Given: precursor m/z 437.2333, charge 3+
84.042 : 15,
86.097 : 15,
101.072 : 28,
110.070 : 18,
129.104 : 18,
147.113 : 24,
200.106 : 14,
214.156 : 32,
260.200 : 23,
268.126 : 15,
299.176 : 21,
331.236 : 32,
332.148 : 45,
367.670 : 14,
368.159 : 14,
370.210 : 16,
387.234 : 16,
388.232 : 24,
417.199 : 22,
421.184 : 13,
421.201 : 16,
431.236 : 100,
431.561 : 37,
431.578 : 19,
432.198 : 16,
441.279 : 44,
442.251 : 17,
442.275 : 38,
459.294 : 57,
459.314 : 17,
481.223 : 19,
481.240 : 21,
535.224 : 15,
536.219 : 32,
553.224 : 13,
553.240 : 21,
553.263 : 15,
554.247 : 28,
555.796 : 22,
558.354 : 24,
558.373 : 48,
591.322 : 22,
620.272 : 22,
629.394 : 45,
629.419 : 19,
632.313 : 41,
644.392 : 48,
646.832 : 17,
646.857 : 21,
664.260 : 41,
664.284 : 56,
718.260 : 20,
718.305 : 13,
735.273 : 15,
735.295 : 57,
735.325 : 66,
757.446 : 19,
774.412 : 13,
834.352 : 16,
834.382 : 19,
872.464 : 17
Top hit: QATHDQAVQALK
Probability: 99%
Other contenders: nothing close
PTMs: none | Chemical formula: C55H92N18O19 | Explained intensity: 53% | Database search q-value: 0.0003
Explained peaks:
84.042 : 15 [unknown],
86.097 : 15 [imm. L/I],
101.072 : 28 [a1],
110.070 : 18 [imm. H],
129.104 : 18 [y1-H2O],
147.113 : 24 [y1],
200.106 : 14 [b2],
214.156 : 32 [unknown],
260.200 : 23 [y2],
268.126 : 15 [unknown],
299.176 : 21 [unknown],
331.236 : 32 [y3],
332.148 : 45 [b6-H2O(2+)],
367.670 : 14 [b7-H2O(2+)],
368.159 : 14 [b7-NH3(2+)],
370.210 : 16 [int(AVQA)],
387.234 : 16 [unknown],
388.232 : 24 [unknown],
417.199 : 22 [b8-H2O(2+)],
421.184 : 13 [b4-NH3],
421.201 : 16 [unknown],
431.236 : 100 [precursor-H2O(3+)],
431.561 : 37 [precursor-NH3(3+)],
431.578 : 19 [unknown],
432.198 : 16 [unknown],
441.279 : 44 [unknown],
442.251 : 17 [unknown],
442.275 : 38 [y4-NH3],
459.294 : 57 [y4],
459.314 : 17 [unknown],
481.223 : 19 [b9-H2O(2+)],
481.240 : 21 [unknown],
535.224 : 15 [b5-H2O],
536.219 : 32 [b5-NH3],
553.224 : 13 [unknown],
553.240 : 21 [b5],
553.263 : 15 [unknown],
554.247 : 28 [unknown],
555.796 : 22 [y10(2+)],
558.354 : 24 [y5],
558.373 : 48 [unknown],
591.322 : 22 [y11(2+)],
620.272 : 22 [unknown],
629.394 : 45 [y6],
629.419 : 19 [unknown],
632.313 : 41 [unknown],
644.392 : 48 [unknown],
646.832 : 17 [unknown],
646.857 : 21 [unknown],
664.260 : 41 [b6-NH3],
664.284 : 56 [unknown],
718.260 : 20 [unknown],
718.305 : 13 [unknown],
735.273 : 15 [unknown],
735.295 : 57 [b7-NH3],
735.325 : 66 [unknown],
757.446 : 19 [y7],
774.412 : 13 [unknown],
834.352 : 16 [unknown],
834.382 : 19 [b8-NH3],
872.464 : 17 [unknown]

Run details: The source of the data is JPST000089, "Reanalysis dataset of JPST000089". Origin (species): Homo sapiens. Sample details: strain: TIG-120; material: dermal fibroblast cells. Peptides were generated by digestion with trypsin. Instrument used: TripleTOF 5600.